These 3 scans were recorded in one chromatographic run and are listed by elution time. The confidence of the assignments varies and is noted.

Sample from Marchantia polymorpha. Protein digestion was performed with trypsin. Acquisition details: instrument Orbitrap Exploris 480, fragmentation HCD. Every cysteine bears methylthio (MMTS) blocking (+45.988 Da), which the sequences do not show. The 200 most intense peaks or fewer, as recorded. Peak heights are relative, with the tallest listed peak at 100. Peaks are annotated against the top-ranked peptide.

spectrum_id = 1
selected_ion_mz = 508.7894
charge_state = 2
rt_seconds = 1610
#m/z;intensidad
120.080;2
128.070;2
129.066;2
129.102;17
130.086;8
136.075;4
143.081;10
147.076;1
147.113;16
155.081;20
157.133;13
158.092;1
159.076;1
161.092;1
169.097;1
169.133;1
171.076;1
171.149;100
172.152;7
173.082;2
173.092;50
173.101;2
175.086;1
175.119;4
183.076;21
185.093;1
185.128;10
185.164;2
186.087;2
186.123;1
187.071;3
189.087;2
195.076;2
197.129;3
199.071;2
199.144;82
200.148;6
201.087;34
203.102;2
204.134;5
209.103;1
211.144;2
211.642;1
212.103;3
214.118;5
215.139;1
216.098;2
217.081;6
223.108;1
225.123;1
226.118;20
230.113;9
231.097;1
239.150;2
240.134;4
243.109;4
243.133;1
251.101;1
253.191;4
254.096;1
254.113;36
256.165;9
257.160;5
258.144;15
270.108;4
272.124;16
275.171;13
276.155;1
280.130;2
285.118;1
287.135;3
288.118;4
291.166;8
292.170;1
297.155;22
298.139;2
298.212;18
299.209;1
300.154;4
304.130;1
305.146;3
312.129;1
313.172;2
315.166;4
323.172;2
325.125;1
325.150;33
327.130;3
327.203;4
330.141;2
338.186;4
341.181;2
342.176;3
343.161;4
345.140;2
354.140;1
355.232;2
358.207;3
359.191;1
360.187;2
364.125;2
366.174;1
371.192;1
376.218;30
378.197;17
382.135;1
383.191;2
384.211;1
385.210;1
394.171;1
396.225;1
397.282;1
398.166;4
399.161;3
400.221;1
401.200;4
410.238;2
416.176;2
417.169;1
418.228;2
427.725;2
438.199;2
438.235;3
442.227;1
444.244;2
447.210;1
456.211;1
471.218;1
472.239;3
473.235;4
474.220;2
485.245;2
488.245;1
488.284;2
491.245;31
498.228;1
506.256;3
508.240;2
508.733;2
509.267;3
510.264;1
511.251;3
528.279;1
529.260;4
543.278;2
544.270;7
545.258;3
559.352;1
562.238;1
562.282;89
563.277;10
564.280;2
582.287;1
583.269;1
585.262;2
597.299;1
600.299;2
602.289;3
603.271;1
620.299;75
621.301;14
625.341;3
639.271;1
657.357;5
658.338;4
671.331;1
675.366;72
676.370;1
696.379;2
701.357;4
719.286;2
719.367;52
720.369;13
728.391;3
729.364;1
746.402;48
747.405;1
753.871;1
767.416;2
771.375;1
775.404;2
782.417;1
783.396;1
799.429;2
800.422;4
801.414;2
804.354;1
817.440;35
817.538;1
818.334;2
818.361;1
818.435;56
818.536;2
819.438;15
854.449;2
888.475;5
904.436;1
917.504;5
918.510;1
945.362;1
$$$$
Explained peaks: 147.113 = y1+ +K, 204.134 = y2+ +G, 291.166 = y3+ +S, 378.197 = y4+ +S, 506.256 = y5+ +Q, 563.277 = y6+ +G, 620.299 = y7+ +G, 719.367 = y8+ +V, 360.187 = y8++, 818.435 = y9+ +V, 917.504 = y10+ +V, 199.144 = b2+ +VV, 298.212 = b3+ +V, 397.282 = b4+ +V, 129.102 = y1-H2O+, 130.086 = y1-NH3+, 186.123 = y2-H2O+, 488.245 = y5-H2O+, 602.289 = y7-H2O+, 603.271 = y7-NH3+, 701.357 = y8-H2O+, 800.422 = y9-H2O+, 801.414 = y9-NH3+, 171.149 = a2+, 214.118 = internal-VGG, 243.109 = internal-GGQ, 256.165 = internal-VVG, 330.141 = internal-GGQS, 342.176 = internal-VGGQ, 355.232 = internal-VVVG, 172.152 = a2+ iso1, 200.148 = b2+ iso1, 292.170 = y3+ iso1, 564.280 = y6+ iso1, 621.301 = y7+ iso1, 720.369 = y8+ iso1, 819.438 = y9+ iso1, 918.510 = y10+ iso1
Rank 1: VVVVGGQSSGK - almost certain
Precursor error: -1.9 ppm; Share of listed intensity explained: 38%

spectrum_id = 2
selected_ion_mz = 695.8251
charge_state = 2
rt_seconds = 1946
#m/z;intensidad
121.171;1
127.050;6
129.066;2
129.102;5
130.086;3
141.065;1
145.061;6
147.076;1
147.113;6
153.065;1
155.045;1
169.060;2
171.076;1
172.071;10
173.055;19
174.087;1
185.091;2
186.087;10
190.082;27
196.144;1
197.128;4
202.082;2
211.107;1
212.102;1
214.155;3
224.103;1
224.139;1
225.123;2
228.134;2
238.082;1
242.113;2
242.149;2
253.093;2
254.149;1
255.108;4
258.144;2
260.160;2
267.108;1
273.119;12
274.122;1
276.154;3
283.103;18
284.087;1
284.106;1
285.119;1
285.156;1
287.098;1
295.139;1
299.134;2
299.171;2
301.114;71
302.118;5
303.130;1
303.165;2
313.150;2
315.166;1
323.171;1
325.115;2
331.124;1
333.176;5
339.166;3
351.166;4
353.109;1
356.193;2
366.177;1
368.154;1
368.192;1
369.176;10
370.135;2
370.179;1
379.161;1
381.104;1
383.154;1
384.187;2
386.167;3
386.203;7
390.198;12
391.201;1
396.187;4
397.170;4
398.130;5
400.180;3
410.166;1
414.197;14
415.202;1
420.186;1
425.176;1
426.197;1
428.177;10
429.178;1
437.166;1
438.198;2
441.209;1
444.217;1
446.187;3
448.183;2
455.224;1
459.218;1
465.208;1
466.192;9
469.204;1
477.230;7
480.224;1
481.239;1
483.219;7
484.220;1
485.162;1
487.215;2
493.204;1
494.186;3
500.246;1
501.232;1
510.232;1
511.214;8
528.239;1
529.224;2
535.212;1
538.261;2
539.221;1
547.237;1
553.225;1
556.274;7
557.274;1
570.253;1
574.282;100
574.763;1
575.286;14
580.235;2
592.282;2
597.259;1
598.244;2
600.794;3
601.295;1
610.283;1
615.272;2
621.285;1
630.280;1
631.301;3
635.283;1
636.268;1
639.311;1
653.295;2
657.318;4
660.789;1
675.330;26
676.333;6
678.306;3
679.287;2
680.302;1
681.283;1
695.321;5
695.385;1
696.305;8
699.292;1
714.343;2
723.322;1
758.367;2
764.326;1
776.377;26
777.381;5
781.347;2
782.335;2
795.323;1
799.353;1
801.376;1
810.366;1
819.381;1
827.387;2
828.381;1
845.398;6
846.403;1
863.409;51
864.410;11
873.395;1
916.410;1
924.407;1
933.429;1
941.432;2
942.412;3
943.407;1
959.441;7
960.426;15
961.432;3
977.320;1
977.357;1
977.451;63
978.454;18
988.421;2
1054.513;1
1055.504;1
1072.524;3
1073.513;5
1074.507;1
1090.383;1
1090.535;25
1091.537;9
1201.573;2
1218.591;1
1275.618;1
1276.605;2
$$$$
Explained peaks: 147.113 = y1+ +K, 276.154 = y2+ +E, 333.176 = y3+ +G, 390.198 = y4+ +G, 477.230 = y5+ +S, 574.282 = y6+ +P, 675.330 = y7+ +T, 776.377 = y8+ +T, 863.409 = y9+ +S, 977.451 = y10+ +N, 1090.535 = y11+ +L, 1218.591 = y12+ +Q, 1275.618 = y13+ +G, 173.055 = b2+ +N[Deamidated]G, 301.114 = b3+ +Q, 414.197 = b4+ +L, 528.239 = b5+ +N, 615.272 = b6+ +S, 129.102 = y1-H2O+, 130.086 = y1-NH3+, 258.144 = y2-H2O+, 315.166 = y3-H2O+, 459.218 = y5-H2O+, 556.274 = y6-H2O+, 657.318 = y7-H2O+, 758.367 = y8-H2O+, 845.398 = y9-H2O+, 959.441 = y10-H2O+, 960.426 = y10-NH3+, 480.224 = y10-H2O++, 1072.524 = y11-H2O+, 1073.513 = y11-NH3+, 1201.573 = y12-NH3+, 600.794 = y12-H2O++, 155.045 = b2-H2O+, 283.103 = b3-H2O+, 284.087 = b3-NH3+, 396.187 = b4-H2O+, 397.170 = b4-NH3+, 510.232 = b5-H2O+, 511.214 = b5-NH3+, 597.259 = b6-H2O+, 598.244 = b6-NH3+, 699.292 = b7-NH3+, 799.353 = b8-H2O+, 145.061 = a2+, 273.119 = a3+, 386.203 = a4+, 500.246 = a5+, 174.087 = internal-NS-CO, 185.091 = internal-PS, 186.087 = internal-GQ, 202.082 = internal-NS, 214.155 = internal-QL-CO, 224.103 = internal-PSG-H2O, 228.134 = internal-LN, 242.113 = internal-PSG, 242.149 = internal-QL, 285.119 = internal-NST-H2O, 299.134 = internal-PSGG, 299.171 = internal-GQL, 303.130 = internal-NST, 331.124 = internal-SGGE, 356.193 = internal-QLN, 428.177 = internal-PSGGE, 274.122 = a3+ iso1, 284.106 = b3-H2O+ iso1, 302.118 = b3+ iso1, 391.201 = y4+ iso1, 415.202 = b4+ iso1, 429.178 = internal-PSGGE iso1, 557.274 = y6-H2O+ iso1, 575.286 = y6+ iso1, 601.295 = y12-H2O++ iso1, 676.333 = y7+ iso1, 777.381 = y8+ iso1, 846.403 = y9-H2O+ iso1, 864.410 = y9+ iso1, 961.432 = y10-NH3+ iso1, 978.454 = y10+ iso1, 1074.507 = y11-NH3+ iso1, 1091.537 = y11+ iso1
Rank 1: N[Deamidated]GQLNSTTPSGGEK - highly likely
Precursor error: -1.1 ppm; Share of listed intensity explained: 74%

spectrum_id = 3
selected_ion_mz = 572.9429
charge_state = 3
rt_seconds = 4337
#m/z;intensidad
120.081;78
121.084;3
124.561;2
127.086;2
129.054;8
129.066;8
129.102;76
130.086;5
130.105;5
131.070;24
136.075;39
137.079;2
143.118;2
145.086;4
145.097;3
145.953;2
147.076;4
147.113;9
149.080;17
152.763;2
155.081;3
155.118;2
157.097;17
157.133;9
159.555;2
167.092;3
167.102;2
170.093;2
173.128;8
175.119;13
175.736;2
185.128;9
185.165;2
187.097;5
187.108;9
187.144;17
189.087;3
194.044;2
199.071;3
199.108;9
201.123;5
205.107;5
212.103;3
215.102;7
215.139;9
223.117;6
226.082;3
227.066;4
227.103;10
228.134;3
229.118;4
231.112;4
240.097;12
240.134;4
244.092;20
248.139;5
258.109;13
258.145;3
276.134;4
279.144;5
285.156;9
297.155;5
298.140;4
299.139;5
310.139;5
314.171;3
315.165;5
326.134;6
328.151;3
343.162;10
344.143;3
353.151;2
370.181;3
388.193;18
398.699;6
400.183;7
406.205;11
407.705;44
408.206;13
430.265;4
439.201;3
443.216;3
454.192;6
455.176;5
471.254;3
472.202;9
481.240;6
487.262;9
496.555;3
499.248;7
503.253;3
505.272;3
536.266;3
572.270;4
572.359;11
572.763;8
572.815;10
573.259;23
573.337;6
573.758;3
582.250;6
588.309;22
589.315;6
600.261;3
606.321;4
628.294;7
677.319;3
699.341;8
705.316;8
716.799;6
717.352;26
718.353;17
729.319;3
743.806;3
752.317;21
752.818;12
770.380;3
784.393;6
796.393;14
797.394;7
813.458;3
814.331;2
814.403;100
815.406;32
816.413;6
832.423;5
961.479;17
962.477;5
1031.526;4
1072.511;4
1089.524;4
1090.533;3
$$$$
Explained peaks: nothing assigned
Rank 1: no peptide assigned